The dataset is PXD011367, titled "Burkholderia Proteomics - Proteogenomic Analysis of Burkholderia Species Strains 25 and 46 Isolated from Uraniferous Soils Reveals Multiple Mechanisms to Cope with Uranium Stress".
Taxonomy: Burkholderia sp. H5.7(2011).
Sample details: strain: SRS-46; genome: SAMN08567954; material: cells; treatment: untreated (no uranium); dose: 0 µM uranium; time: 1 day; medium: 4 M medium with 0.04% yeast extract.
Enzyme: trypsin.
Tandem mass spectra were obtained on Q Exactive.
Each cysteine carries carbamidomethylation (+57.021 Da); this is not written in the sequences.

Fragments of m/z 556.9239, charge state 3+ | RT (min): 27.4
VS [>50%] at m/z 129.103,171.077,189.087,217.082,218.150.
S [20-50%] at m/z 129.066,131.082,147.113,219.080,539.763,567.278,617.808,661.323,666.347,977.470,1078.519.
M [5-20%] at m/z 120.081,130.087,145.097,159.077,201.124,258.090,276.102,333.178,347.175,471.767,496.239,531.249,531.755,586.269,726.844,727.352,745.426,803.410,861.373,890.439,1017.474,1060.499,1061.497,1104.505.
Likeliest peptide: SDM[Oxidation]AGVTSTHVAYDAK
Confidence in the match: high, 90%
PTMs: oxidation on M3
Chemical formula: C69H109N19O27S
Precursor error: +2.3 ppm
Cleavages seen: 7 of 15
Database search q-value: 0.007
Assigned peaks: 218.150 [y2] | 129.103 [y1-H2O] | 567.278 [y5] | 147.113 [y1] | 666.347 [y6] | 130.087 [y1-NH3] | 803.410 [y7] | 276.102 [internal M[Oxidation]AG] | 333.178 [y3] | 496.239 [y4] | 201.124 [y2-NH3]